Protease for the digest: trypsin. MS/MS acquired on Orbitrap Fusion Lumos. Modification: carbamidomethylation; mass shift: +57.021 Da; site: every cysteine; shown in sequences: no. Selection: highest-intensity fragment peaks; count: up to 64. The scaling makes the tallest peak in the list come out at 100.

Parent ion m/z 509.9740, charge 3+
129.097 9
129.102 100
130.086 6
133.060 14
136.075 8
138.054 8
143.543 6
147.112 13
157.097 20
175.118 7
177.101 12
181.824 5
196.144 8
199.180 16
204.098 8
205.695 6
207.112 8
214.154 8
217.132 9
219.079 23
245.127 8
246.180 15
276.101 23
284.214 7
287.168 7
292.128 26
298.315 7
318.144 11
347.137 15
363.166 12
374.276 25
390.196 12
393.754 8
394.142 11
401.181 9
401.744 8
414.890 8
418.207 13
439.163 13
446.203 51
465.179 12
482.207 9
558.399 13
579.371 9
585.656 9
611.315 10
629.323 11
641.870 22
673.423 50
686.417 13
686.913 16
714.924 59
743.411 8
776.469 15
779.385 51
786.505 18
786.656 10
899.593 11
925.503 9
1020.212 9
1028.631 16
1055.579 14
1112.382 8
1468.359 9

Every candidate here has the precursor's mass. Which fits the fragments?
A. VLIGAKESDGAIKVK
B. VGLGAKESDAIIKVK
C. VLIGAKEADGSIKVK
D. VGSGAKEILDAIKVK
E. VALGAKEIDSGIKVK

The answer is D. Matches among the b and y ions: 6 for A, 9 for B, 5 for C, 14 for D and 5 for E.

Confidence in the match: almost certain, 99%
Explained peaks:
ion	m/z
a2	129.102
y1-NH3	130.086
y1	147.112
b2	157.097
y2	246.180
y3	374.276
y7^2	393.754
y5	558.399
b7-H2O	611.315
b7	629.323
b13^2	641.870
y6	673.423
y13^2	686.417
y13^2 13C	686.913
y14^2	714.924
y7	786.505
y8	899.593
y9	1028.631